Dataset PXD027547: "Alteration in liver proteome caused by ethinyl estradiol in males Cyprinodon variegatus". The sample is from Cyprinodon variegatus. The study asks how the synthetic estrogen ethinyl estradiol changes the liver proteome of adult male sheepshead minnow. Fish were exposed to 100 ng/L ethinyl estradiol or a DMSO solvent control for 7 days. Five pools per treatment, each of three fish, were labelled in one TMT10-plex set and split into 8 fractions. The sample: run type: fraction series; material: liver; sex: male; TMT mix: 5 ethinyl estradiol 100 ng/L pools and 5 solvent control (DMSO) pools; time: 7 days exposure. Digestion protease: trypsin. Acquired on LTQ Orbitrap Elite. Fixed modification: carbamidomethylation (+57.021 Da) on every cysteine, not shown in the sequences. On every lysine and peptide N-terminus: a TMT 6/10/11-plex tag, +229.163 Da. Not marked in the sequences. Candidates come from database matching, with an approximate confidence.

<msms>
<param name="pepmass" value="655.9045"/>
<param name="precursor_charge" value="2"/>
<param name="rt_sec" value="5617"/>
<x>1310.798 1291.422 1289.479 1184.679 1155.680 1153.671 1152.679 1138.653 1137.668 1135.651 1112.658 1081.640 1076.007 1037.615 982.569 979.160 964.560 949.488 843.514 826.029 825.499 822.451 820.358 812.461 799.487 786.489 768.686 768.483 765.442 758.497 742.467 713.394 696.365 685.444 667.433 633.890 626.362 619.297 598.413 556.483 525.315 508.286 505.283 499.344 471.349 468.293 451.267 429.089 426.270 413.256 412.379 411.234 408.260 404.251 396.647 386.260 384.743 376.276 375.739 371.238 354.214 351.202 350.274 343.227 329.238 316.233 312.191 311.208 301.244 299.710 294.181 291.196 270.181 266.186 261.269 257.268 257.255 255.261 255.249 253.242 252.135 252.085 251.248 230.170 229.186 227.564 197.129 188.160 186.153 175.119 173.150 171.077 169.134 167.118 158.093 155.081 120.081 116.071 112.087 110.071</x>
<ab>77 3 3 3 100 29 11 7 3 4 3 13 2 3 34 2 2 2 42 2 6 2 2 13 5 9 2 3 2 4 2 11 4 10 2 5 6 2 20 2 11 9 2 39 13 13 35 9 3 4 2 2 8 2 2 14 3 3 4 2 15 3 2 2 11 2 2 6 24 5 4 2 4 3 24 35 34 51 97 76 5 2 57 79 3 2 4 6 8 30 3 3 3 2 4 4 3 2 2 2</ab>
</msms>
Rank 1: VGLVSTGPPVR [near certain]
Modifications: only the fixed ones; Calculated monoisotopic mass: 1309.7921 Da; Precursor error: +1.8 ppm; Explained intensity: 44%; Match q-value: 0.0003; From protein: Aminomethyltransferase (A0A3Q2CTK3); Location: 331-341; Order not fixed by the main ion series: none
Annotation: 112.087 -> imm R-NH3, 158.093 -> y1-NH3, 175.119 -> y1, 230.170 -> tag ion, 252.135 -> int. GPP, 270.181 -> int. GLV, 294.181 -> int. PPV, 301.244 -> a1, 329.238 -> b1, 351.202 -> int. GPPV, 354.214 -> y3-NH3, 371.238 -> y3, 386.260 -> b2, 451.267 -> y4-NH3, 468.293 -> y4, 471.349 -> a3, 499.344 -> b3, 508.286 -> y5-NH3, 525.315 -> y5, 598.413 -> b4, 626.362 -> y6, 667.433 -> b5-H2O, 685.444 -> b5, 696.365 -> y7-NH3, 713.394 -> y7, 758.497 -> a6, 768.483 -> b6-H2O, 786.489 -> b6, 812.461 -> y8, 825.499 -> b7-H2O, 843.514 -> b7, 964.560 -> y10-H2O, 982.569 -> y10, 1037.615 -> b9, 1310.798 -> p